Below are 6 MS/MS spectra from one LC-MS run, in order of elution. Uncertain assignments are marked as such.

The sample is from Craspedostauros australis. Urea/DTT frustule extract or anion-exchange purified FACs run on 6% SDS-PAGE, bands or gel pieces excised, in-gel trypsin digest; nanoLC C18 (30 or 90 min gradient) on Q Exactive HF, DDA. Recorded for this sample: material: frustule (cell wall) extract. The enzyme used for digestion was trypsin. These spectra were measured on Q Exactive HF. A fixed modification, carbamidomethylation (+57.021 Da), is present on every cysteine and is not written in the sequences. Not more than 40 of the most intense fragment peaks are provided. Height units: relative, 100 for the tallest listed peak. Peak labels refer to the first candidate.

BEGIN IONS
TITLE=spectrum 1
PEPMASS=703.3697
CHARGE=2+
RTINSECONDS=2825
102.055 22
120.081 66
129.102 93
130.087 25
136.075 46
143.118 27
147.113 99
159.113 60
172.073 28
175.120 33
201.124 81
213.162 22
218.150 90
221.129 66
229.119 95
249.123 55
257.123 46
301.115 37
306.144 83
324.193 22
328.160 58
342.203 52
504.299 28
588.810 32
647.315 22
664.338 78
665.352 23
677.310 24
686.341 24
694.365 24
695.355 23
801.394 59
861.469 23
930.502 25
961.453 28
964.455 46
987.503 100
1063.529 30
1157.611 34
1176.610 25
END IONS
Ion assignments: y1 = 147.113, y2 = 218.150, y6 = 664.338, y7 = 801.394, y8 = 964.455, y9 = 1063.529, y10 = 1176.610, y10++ = 588.810, b2 = 229.119, b3 = 342.203, y1-H2O = 129.102, y1-NH3 = 130.087, y6-NH3 = 647.315, b3-H2O = 324.193, a1 = 102.055, a2 = 201.124, prec-NH3++ = 694.365, immonium F = 120.081, immonium Y = 136.075
Putative peptide: EVLVYHGQFNAK as its M+1 isotope
How sure: 99%
Alternatives: none

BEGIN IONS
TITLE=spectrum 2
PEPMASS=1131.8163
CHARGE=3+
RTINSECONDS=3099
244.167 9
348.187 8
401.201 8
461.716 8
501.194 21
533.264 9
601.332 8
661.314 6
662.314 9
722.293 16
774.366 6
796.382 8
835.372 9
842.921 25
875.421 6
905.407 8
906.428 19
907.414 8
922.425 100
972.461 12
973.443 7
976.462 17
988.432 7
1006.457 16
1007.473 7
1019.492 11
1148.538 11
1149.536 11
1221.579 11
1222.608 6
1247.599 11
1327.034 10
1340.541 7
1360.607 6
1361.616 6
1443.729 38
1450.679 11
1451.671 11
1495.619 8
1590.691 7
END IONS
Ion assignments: y4 = 533.264, y5 = 662.314, y7 = 922.425, y7++ = 461.716, y12 = 1495.619, b3 = 348.187, b7 = 905.407, b8 = 1006.457, b12 = 1360.607, b14 = 1590.691, b8-H2O = 988.432, b12 isotope = 1361.616
Putative peptide: VFTQYHETPAGETECFEDDN[+0.9840]VPYEETQR as its M+1 isotope
How sure: 65%
Alternatives: VFTQYHETPAGETECFEDDNVPYEETQR as its M+2 isotope (confidence 25%)
Either deamidation, or the instrument picked a heavier isotope.

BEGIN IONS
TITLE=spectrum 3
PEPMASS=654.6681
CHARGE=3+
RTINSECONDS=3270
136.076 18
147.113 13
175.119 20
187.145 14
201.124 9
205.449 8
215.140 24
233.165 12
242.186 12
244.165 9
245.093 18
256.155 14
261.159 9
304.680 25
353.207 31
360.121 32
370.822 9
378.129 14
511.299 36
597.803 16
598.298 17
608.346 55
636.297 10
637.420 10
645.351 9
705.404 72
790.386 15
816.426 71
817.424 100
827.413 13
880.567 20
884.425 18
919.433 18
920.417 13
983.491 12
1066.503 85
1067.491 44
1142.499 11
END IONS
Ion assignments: y1 = 175.119, y5 = 511.299, y5++ = 256.155, y6 = 608.346, y6++ = 304.680, y7 = 705.404, y7++ = 353.207, b11 = 1142.499, immonium Y = 136.076
Putative peptide: YGTTFAASLDDLPPPAAPR as its M+2 isotope
How sure: 90%
Alternatives: none

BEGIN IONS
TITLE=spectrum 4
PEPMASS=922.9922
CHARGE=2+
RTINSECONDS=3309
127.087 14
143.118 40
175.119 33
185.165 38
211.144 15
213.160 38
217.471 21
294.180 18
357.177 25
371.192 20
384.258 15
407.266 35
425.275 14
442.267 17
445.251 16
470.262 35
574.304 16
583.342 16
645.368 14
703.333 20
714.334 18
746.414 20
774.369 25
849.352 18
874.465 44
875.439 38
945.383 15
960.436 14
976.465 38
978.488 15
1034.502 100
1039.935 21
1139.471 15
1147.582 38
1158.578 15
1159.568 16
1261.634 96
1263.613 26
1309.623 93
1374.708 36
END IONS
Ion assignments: y1 = 175.119, y6 = 645.368, y7 = 746.414, y9 = 874.465, y10 = 1034.502, y11 = 1147.582, y11++ = 574.304, y12 = 1261.634, y13 = 1374.708, b4 = 357.177, b5 = 470.262, b6 = 583.342, a2 = 143.118, a5 = 442.267, internal-AADL = 371.192
Putative peptide: VAADLINLCGATATALNR as its M+1 isotope
How sure: 99%
Alternatives: none

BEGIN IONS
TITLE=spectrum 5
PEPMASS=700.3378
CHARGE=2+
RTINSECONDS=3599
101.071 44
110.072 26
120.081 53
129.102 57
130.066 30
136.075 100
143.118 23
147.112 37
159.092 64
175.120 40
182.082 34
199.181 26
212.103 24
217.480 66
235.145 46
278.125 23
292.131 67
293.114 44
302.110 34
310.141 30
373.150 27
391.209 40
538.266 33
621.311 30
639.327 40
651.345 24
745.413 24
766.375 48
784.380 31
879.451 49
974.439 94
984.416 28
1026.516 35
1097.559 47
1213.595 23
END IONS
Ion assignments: y1 = 175.120, y4 = 538.266, y5 = 651.345, y6 = 766.375, y7 = 879.451, y8 = 1026.516, y9 = 1097.559, b2 = 302.110, b3 = 373.150, immonium F = 120.081, immonium Y = 136.075, immonium W = 159.092
Putative peptide: WDAFLDIYAER as its M+1 isotope
How sure: 99%
Alternatives: none

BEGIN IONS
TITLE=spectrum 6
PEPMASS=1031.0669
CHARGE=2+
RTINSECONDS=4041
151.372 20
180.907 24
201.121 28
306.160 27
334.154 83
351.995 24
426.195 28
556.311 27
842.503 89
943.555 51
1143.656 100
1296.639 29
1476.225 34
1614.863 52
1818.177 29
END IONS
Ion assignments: y8 = 842.503, y9 = 943.555, y11 = 1143.656, b2 = 334.154, a2 = 306.160
Putative peptide: FWIGENGLLSTPAVSSIIR as its M+1 isotope
How sure: 35%
Alternatives: FWIGEN[+0.9840]GLLSTPAVSSIIR (confidence 25%)
Either deamidation, or the instrument picked a heavier isotope.